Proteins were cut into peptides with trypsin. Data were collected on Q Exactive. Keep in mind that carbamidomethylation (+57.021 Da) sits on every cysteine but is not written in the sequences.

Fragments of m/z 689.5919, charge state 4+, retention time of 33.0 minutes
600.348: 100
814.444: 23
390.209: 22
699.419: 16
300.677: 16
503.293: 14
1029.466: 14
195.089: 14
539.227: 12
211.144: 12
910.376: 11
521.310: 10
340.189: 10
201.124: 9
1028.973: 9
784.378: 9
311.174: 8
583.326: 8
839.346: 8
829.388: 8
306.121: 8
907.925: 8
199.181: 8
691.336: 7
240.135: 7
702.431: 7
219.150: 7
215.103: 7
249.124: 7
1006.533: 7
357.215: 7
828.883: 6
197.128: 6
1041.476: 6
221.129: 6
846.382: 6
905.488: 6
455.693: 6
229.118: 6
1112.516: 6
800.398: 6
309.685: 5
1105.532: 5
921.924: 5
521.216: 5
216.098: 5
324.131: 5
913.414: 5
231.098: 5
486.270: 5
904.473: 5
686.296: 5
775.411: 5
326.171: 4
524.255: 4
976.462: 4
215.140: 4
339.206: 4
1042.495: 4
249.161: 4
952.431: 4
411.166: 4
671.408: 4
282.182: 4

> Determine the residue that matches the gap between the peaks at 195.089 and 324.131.
A difference of 129.042 is observed; it matches glutamate (E), residue mass 129.043.

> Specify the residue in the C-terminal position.
The residue is arginine (R).

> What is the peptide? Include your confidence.
HGESQWNLENRFTGWVDVPLSQR, 0.99

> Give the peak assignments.
195.089 [b2+], 197.128 [internal VP], 201.124 [internal LS], 211.144 [internal PL], 215.103 [internal VD], 216.098 [internal SQ], 221.129 [internal FT-CO], 249.124 [internal FT], 300.677 [y5++], 306.121 [b3-H2O+], 324.131 [b3+], 390.209 [y3+], 411.166 [b4+], 486.270 [y4-NH3+], 503.293 [y4+], 521.216 [b5-H2O+], 539.227 [b5+], 583.326 [y5-NH3+], 600.348 [y5+], 699.419 [y6+], 814.444 [y7+], 828.883 [b14++], 829.388 [b14++ M+1], 839.346 [b7+], 913.414 [b15-NH3++], 921.924 [b15++], 952.431 [b8+], 1028.973 [b17++], 1029.466 [b17++ M+1]

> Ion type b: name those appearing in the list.
b2, b3, b4, b5, b7, b8, b14, b15 and b17.

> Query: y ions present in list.
y3, y4, y5, y6 and y7.

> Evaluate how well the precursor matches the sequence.
The error is +4.4 ppm, given a calculated m/z of 689.5888.

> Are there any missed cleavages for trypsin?
1, located after R11.